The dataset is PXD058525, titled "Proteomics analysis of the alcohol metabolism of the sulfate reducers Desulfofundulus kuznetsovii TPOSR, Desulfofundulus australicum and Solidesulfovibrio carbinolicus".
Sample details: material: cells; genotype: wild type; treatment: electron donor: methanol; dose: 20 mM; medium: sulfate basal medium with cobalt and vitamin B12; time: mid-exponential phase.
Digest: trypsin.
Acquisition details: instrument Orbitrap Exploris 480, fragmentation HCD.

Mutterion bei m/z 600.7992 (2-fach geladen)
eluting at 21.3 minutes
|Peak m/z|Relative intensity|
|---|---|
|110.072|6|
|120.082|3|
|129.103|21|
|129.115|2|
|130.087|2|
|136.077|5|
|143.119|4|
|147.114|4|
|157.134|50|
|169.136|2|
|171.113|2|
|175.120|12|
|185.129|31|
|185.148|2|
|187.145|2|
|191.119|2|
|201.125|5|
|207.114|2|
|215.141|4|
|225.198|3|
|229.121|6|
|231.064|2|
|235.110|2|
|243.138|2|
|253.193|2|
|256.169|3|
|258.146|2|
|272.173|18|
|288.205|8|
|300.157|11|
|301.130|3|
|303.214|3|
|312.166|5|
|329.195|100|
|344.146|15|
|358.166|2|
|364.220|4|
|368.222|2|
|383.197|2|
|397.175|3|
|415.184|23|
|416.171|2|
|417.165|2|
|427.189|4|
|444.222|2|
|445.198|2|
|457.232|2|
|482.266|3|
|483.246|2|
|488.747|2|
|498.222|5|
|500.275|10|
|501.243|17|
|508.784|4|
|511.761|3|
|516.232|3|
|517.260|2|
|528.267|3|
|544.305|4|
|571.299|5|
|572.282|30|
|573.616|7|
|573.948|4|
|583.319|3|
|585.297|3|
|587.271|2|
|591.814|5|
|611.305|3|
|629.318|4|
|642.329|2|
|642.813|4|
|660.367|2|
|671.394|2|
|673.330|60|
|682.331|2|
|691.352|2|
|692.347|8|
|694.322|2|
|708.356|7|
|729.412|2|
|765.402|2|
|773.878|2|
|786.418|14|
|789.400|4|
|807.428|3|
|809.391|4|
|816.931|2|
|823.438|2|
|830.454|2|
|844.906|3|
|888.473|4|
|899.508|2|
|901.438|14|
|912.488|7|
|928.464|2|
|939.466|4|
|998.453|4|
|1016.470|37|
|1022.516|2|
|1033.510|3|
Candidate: ALDDLTAGDPGR
Confidence: confident, 99%
Also possible: n/a
Formula: C49H81N15O20
Calculated monoisotopic mass: 1199.5782 Da
Precursor error: +4.7 ppm
Explained intensity: 65%
Cleavages seen: 9 of 11
Precursor neutral mass: 1199.584 Da
Order not shown by the fragments: A1-L2, P10-G11
Assigned peaks:
129.12,imm. R
157.13,a2
175.12,y1
185.13,b2
187.15,internal LT-CO
201.13,internal LD-CO
215.14,internal LT
229.12,internal LD
231.06,internal DD
300.16,b3
312.17,y3-NH3
329.20,y3
344.15,internal LDD
397.18,b4-H2O
415.18,b4
444.22,y4
445.20,internal DDLT
457.23,internal LDDL
500.28,a5
501.24,y5
528.27,b5
572.28,y6
611.31,b6-H2O
629.32,b6
673.33,y7
786.42,y8
901.44,y9
998.45,y10-H2O
1016.47,y10
Probable co-eluting peptide: IAAYVDFNTVHTTHGR, charge 3, m/z 601.31; its peaks: b3 256.17, y5 571.30, y6 708.36, y7 807.43, y9 1022.52